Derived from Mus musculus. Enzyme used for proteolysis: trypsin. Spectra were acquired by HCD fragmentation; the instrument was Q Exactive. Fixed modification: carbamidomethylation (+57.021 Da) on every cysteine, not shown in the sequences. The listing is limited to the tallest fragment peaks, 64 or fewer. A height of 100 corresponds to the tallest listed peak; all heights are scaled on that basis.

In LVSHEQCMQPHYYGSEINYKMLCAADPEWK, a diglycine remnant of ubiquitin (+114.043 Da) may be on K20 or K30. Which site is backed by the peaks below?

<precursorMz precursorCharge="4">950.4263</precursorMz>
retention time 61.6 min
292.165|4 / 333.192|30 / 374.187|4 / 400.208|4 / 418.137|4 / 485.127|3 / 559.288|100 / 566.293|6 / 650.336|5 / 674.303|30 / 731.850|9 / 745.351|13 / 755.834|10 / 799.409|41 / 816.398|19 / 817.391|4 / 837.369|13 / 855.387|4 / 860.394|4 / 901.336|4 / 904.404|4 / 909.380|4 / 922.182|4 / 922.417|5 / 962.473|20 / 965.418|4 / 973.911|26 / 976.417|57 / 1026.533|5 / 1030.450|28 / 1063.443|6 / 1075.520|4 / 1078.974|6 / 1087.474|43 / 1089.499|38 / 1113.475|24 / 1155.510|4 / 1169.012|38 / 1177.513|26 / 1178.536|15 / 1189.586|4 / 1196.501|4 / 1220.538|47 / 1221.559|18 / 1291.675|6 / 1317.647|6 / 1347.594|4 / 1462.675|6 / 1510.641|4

For y4 at 559.288, y8 at 976.417 and y10 at 1220.538, K20 gives a match and placement on K30 gives none. The site is K20: LVSHEQCMQPHYYGSEINYK[GG]MLCAADPEWK.

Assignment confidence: firm, 99%
What each peak is:
mz,ion
333.192,y2
559.288,y4
674.303,y5
745.351,y6
816.398,y7
976.417,y8
1089.499,y9
1220.538,y10
1462.675,y11
731.850,y11++
566.293,b5
1113.475,b9
1347.594,b11
1510.641,b12
755.834,b12++
837.369,b13++
909.380,b15++
973.911,b16++
1030.450,b17++
1087.474,b18++
1169.012,b19++
860.394,b20+++
1078.974,b18-NH3++
374.187,internal K[GG]M
418.137,internal EQC
650.336,internal YK[GG]ML